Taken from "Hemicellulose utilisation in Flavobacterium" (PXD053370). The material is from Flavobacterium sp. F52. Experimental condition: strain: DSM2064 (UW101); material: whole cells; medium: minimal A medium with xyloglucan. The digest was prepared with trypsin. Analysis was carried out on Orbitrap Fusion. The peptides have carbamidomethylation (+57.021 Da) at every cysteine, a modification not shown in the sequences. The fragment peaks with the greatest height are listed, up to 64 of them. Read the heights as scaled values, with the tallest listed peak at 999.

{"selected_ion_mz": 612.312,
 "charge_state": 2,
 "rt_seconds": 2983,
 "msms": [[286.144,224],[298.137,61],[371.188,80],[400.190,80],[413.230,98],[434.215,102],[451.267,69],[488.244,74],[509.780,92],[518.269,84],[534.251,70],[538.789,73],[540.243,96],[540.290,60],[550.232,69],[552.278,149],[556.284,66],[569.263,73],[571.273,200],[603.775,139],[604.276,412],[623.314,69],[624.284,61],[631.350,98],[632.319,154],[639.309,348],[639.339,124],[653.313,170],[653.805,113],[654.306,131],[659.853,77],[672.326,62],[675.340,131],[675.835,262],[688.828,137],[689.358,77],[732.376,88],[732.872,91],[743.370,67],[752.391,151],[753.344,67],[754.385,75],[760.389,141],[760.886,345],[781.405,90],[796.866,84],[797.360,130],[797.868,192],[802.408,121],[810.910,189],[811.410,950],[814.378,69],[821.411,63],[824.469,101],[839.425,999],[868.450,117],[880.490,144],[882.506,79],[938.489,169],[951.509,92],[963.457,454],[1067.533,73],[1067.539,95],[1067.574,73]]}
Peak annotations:
286.144 b3
552.278 y4
639.309 y5
752.391 y6
821.411 y7-H2O
839.425 y7
938.489 y8
1067.539 y9
Best candidate: GVEVSLSYQNK [0.90]
Modifications: none
Chemical formula: C53H86N14O19
Observed mass: 1222.609 Da
Order not shown by the fragments: G1-V2, Y8-K11